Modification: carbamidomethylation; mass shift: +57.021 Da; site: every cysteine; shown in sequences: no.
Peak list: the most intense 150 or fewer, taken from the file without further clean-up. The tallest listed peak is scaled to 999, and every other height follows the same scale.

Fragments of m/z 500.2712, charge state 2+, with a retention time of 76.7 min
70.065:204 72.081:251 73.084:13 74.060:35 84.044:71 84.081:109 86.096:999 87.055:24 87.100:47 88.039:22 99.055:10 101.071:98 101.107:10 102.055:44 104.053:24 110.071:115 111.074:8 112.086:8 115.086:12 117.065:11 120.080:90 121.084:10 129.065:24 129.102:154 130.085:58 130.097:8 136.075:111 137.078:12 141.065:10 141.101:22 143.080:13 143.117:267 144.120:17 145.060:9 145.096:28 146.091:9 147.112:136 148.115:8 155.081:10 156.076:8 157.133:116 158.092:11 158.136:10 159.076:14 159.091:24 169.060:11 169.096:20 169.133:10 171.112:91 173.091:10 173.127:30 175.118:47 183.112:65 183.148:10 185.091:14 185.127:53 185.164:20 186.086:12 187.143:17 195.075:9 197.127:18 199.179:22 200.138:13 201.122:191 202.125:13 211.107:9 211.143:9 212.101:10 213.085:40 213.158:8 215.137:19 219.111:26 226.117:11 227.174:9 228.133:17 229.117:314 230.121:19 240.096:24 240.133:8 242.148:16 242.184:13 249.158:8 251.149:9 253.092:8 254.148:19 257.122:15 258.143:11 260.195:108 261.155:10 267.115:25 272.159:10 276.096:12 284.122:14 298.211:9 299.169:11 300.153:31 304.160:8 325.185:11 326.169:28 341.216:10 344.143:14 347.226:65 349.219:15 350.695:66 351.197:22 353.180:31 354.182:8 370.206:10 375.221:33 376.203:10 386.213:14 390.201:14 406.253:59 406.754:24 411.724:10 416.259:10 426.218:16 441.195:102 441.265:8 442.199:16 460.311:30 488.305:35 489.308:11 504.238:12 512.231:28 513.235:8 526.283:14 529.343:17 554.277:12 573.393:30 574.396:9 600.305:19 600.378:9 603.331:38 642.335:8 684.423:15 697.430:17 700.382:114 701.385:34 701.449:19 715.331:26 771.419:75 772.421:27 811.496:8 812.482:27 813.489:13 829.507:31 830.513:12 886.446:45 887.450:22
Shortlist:
1. DIPADILDK (0.75)
2. DPLADLDLK (0.05)
The evidence is split between these peptides.
Observed mass: 998.528 Da
Peak annotations for the leading candidate: 70.065 [imm(P)], 84.081 [imm(K-NH3)], 86.096 [imm(L/I)], 87.100 [imm(L/I) 13C], 88.039 [a1+], 101.107 [imm(K)], 129.102 [y1-H2O+], 130.085 [y1-NH3+], 147.112 [y1+], 148.115 [y1+ 13C], 201.122 [a2+], 202.125 [a2+ 13C], 211.107 [b2-H2O+], 229.117 [b2+], 230.121 [b2+ 13C], 284.122 [int(PAD)], 300.153 [int(ADI)], 326.169 [b3+], 375.221 [y3+], 386.213 [y7++], 488.305 [y4+], 489.308 [y4+ 13C], 512.231 [b5+], 513.235 [b5+ 13C], 603.331 [y5+], 771.419 [y7+], 772.421 [y7+ 13C]
Looks chimeric with: AVQQLLSLK [z=2] - 171.112 [b2+], 260.195 [y2+], 299.169 [b3+], 347.226 [y3+], 460.311 [y4+], 573.393 [y5+], 701.449 [y6+], 829.507 [y7+]

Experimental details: Sample from Sparus aurata. Experimental condition: material: skin mucus; treatment: hypoxia. Protease: trypsin. MS instrument: Q Exactive.